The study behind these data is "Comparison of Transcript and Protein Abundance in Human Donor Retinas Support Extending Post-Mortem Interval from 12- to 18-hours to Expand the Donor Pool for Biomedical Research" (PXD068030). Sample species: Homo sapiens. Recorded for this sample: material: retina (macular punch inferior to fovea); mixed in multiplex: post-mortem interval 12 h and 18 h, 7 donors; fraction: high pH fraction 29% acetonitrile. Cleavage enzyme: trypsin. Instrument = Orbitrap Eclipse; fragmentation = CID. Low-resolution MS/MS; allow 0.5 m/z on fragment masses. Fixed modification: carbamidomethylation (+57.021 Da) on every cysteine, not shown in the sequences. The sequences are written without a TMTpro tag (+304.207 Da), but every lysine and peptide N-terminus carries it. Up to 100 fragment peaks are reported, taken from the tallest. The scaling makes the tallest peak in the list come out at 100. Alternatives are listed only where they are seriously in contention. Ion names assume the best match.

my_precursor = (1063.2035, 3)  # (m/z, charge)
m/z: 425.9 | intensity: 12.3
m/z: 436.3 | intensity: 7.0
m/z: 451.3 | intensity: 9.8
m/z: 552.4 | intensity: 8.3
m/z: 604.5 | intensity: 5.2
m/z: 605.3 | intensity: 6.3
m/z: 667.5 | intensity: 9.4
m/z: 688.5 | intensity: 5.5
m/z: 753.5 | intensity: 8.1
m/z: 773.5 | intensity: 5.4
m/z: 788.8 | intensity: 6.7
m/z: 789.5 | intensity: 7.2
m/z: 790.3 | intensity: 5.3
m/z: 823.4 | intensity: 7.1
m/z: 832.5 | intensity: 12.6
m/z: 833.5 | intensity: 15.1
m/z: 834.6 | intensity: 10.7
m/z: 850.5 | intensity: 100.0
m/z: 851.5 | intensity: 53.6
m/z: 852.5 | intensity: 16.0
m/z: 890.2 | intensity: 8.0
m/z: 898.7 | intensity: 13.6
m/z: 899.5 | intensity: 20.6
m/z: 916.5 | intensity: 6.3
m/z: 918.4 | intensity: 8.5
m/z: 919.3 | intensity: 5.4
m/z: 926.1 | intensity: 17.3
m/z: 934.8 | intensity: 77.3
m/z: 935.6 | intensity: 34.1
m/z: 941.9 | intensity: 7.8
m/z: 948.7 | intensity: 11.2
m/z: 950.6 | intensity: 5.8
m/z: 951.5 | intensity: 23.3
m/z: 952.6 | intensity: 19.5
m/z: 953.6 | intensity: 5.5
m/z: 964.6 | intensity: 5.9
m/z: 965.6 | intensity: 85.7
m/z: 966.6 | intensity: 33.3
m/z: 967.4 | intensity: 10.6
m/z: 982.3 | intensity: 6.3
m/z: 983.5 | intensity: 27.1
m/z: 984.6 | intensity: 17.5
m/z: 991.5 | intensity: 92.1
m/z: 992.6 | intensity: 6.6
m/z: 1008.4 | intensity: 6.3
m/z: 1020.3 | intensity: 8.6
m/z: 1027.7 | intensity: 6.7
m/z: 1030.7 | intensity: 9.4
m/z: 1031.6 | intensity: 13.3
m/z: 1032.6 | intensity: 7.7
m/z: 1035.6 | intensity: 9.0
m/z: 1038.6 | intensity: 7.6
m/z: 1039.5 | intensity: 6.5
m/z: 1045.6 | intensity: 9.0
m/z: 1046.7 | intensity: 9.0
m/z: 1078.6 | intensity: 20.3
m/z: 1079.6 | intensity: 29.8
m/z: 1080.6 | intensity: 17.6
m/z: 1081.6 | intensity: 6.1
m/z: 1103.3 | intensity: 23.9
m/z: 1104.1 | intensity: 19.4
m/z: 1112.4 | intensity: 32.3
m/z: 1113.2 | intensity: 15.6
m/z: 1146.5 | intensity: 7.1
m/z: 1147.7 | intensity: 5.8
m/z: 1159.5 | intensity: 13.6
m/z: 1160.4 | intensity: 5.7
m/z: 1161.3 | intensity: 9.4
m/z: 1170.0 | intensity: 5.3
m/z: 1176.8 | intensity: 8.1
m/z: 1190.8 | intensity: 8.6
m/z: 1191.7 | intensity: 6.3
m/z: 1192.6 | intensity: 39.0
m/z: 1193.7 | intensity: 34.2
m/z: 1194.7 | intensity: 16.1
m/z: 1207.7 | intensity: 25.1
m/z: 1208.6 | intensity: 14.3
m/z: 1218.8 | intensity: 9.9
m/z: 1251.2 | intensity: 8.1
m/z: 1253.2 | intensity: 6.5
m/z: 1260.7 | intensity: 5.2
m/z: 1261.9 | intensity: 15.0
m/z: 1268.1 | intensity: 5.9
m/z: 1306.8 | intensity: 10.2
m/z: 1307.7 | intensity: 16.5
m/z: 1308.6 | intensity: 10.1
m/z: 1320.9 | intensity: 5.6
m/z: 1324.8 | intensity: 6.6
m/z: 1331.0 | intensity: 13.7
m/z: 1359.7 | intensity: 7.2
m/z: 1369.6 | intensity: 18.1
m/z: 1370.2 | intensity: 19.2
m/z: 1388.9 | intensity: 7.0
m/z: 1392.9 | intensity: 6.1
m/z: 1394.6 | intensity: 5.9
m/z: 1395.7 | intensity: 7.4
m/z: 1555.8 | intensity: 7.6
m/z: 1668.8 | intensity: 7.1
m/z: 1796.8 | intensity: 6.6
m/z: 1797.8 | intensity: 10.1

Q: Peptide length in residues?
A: Residue count: 23.

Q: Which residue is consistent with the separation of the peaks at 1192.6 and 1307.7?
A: The residue matching the gap of 115.1 is aspartate (D), residue mass 115.0.

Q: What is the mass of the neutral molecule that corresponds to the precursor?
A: 3186.589 Da, obtained as 3 × (m/z − 1.00728).

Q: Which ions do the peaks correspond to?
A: {"850.5": "y5", "991.5": "b15++ or b6-NH3", "965.6": "y6", "934.8": "b14++", "851.5": "y5 isotope", "1192.6": "b8", "1193.7": "b8 isotope", "966.6": "y6 isotope", "1112.4": "b17++", "1079.6": "b7", "1207.7": "y8", "951.5": "b5", "1078.6": "y7", "1369.6": "b22++", "1080.6": "b7 isotope", "1307.7": "b9", "833.5": "y5-NH3", "1261.9": "b20++", "1208.6": "y8 isotope", "832.5": "y5-H2O", "425.9": "y5++", "1308.6": "b9 isotope", "451.3": "y1", "552.4": "y2", "753.5": "y4", "823.4": "b4", "436.3": "b1", "1796.8": "b13", "1394.6": "b10", "1320.9": "y9", "604.5": "y8++"}

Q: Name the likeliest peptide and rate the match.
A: MSNWQGAIDSCLEALELDPSNTK
Confidence: very high
Other possibilities: none close

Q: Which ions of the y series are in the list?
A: y1, y2, y4, y5, y6, y7, y8 and y9.

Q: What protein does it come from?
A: Peptidyl-prolyl cis-trans isomerase D (PPID, Q08752), residues 286 to 308.

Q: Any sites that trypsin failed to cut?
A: Zero.

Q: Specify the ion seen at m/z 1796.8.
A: It is b13 at m/z 1796.8: the first 13 residues (MSNWQGAIDSCLE), charge 1+.